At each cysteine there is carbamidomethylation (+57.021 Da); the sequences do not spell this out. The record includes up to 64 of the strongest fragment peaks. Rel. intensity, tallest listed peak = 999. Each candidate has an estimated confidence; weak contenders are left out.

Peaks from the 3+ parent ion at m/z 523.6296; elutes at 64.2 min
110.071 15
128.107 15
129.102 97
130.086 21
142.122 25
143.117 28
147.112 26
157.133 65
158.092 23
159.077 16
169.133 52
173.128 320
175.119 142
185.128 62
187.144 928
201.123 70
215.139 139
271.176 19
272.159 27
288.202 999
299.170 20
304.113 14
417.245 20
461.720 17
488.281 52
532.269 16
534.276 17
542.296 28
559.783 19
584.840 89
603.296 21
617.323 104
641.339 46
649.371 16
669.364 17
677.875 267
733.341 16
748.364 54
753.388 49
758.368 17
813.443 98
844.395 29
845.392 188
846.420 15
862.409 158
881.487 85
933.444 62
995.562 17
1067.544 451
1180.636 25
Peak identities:
175.119 → y1
288.202 → y2
532.269 → y4
813.443 → y7
584.840 → y10^2
649.371 → y11^2
677.875 → y12^2
215.139 → b2
272.159 → b3
641.339 → b12^2
158.092 → y1-NH3
271.176 → y2-NH3
669.364 → y12-NH3^2
187.144 → a2
157.133 → int(AL-CO)
185.128 → int(AL)
Possible peptides:
- TLGEKARPALEDLR: 99%
Modifications: none | Chemical formula: C67H117N21O22 | Calculated mass: 1567.8682 Da | Share of listed intensity explained: 58% | Backbone bonds with an ion: 7 of 13 | Precursor neutral mass: 1567.867 Da

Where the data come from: Cleavage enzyme: trypsin. What were the spectra measured on? Q Exactive Plus.